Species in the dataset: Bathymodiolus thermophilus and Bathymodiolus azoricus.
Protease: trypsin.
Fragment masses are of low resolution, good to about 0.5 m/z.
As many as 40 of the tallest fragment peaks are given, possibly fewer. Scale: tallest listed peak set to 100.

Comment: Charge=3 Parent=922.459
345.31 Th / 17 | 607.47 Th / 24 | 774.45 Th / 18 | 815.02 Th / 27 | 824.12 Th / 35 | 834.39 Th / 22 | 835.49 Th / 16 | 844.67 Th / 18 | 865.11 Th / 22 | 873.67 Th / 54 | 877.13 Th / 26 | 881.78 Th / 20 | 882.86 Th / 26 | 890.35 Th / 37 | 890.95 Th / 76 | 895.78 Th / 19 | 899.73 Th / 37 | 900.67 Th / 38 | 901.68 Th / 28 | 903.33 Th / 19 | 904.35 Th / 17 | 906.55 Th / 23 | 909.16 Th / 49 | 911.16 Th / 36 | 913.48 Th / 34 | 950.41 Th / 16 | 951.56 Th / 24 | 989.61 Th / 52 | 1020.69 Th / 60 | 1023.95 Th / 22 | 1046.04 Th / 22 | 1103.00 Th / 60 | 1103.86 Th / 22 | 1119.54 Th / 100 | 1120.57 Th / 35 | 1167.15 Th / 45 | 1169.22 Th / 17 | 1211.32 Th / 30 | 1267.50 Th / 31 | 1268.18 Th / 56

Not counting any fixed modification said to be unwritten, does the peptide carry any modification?
Yes. Present: oxidation on M22.

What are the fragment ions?
345.31 -> y3; 607.47 -> y5; 834.39 -> y7; 1020.69 -> y9; 1119.54 -> y10; 882.86 -> y16 2+; 989.61 -> y18 2+; 1046.04 -> y19 2+; 1103.00 -> y20 2+; 1167.15 -> y21 2+; 774.45 -> b14 2+; 824.12 -> b15 2+; 873.67 -> b16 2+; 909.16 -> b17 2+; 1023.95 -> b19 2+; 1211.32 -> b22 2+; 1267.50 -> b23 2+; 815.02 -> b15-H2O 2+; 1120.57 -> y10 isotope

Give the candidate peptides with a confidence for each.
GDFIQNLNVDSDKTVVADNLDM[+15.9949]IGR
How sure: 0.90
Competing matches: none close

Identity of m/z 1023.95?
Peak at m/z 1023.95, assigned b19 2+: the first 19 residues (GDFIQNLNVDSDKTVVADN), charge 2+.

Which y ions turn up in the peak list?
y3, y5, y7, y9, y10, y16, y18, y19, y20 and y21.

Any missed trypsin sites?
The sequence shows 1: after K13.

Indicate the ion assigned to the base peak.
m/z 1119.54 is assigned as y10, that is, the last 10 residues (VADNLDMIGR), charge 1+.